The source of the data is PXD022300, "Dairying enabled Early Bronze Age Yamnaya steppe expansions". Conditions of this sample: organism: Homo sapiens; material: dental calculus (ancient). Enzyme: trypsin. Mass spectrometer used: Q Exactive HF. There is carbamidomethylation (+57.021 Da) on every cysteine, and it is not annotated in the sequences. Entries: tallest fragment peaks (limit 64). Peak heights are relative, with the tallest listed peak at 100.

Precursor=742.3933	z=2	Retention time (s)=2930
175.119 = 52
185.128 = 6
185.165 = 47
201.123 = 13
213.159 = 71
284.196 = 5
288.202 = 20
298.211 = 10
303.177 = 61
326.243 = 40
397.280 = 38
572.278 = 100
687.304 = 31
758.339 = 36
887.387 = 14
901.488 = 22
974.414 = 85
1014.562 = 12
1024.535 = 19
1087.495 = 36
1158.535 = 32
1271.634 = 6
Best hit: VLLALSEADGPGGER (firm)
Monoisotopic mass: 1482.7678 Da
Error: +2.8 ppm
Matched intensity: 81%
Bonds covered: 9 of 14
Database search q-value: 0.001
Precursor neutral mass: 1482.772 Da
Peak assignments: {"y1": 175.119, "LA internal": 185.128, "a2": 185.165, "LS internal": 201.123, "b2": 213.159, "LLA internal": 298.211, "b3": 326.243, "b4": 397.280, "y6": 572.278, "y7": 687.304, "y8": 758.339, "y9": 887.387, "y10": 974.414, "y11": 1087.495, "y12": 1158.535}